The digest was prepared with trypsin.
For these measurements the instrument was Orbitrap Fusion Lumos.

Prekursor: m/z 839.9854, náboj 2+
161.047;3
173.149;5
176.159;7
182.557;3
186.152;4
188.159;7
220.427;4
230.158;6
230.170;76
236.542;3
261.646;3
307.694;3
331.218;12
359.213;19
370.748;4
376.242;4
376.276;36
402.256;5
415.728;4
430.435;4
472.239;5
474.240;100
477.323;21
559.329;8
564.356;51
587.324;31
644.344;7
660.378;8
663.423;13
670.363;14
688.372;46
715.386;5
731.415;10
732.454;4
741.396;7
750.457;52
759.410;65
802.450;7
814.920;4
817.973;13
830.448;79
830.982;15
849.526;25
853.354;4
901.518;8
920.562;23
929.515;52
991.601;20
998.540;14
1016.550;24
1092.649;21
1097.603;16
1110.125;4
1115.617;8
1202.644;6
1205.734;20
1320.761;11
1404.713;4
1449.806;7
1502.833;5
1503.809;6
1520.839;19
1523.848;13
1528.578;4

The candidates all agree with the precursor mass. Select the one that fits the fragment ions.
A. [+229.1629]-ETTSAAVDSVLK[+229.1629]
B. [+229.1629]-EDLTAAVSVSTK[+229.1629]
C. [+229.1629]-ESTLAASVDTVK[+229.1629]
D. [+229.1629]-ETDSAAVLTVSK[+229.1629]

B fits best. The b and y ion matches total 3 for A, 21 for B, 6 for C and 5 for D.

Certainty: 0.99
Peak annotations:
b2 474.240
b6 830.448
cleaved tag 230.170
b5 759.410
b7 929.515
y5 750.457
y3 564.356
b4 688.372
y1 376.276
b3 587.324
y6 849.526
b8 1016.550
y7 920.562
y2 477.323
y9 1092.649
y10 1205.734
y8 991.601
b1 359.213
b9-H2O 1097.603
p-H2O++ 830.982
b8-H2O 998.540
b4-H2O 670.363
y4 663.423
a1 331.218
y11 1320.761
a5 731.415
a4 660.378
a3 559.329
b9 1115.617
a7 901.518
b5-H2O 741.396
a6 802.450
b10 1202.644
y5-H2O 732.454